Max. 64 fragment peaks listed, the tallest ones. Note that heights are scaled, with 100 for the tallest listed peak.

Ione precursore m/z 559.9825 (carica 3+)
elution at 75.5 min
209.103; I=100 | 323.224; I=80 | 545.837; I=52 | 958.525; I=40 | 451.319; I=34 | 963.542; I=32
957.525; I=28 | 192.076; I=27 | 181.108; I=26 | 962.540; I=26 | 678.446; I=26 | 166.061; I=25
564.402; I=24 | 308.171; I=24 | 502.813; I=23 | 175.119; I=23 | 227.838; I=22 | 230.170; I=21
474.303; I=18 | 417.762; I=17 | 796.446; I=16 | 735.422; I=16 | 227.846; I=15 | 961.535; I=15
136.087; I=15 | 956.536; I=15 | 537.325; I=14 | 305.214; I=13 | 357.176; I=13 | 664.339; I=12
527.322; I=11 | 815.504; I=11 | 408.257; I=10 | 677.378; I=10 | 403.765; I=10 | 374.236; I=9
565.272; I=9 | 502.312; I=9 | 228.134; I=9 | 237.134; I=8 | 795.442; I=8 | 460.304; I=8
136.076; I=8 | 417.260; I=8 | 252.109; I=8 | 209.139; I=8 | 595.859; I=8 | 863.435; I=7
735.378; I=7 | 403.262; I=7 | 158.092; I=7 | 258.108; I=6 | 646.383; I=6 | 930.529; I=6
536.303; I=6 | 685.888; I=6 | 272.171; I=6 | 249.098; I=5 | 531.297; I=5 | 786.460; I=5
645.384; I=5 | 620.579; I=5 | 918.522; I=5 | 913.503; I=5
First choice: AHVQEVAQHNLK(+304.21)
ID confidence: 0.99
PTMs: a TMTpro tag on K12
Chemical formula: C67[13C]7H121N21[15N]2O21
Monoisotopic mass: 1676.9283 Da
Precursor mass error: -1.6 ppm
Backbone bonds with an ion: 10 of 11
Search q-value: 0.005
Protein: Kinectin (KTN1, Q86UP2)
Protein positions: 909-920
Protein's organism: Homo sapiens
Order not fixed by the main ion series: Q4-E5
Fragment annotation:
451.319,y1 +K(+304.21)
564.402,y2 +L
678.446,y3 +N
815.504,y4 +H
408.257,y4(2+)
685.888,y9(2+)
735.422,y10(2+) +V
536.303,y11(3+) +H
209.103,b2 +AH
308.171,b3 +V
565.272,b5 +QE
664.339,b6 +V
735.378,b7 +A
863.435,b8 +Q
677.378,y9-17(2+)
795.442,y11-17(2+)
181.108,a2
357.176,VQE internal
305.214,cleaved tag

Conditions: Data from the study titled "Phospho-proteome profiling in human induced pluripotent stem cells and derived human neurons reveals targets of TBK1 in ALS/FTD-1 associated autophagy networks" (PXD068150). Sample organism: Homo sapiens. Experimental condition: method: TMTpro 18-plex, Orbitrap HCD MS2. The proteins were cleaved with trypsin. Which fragmentation method? HCD.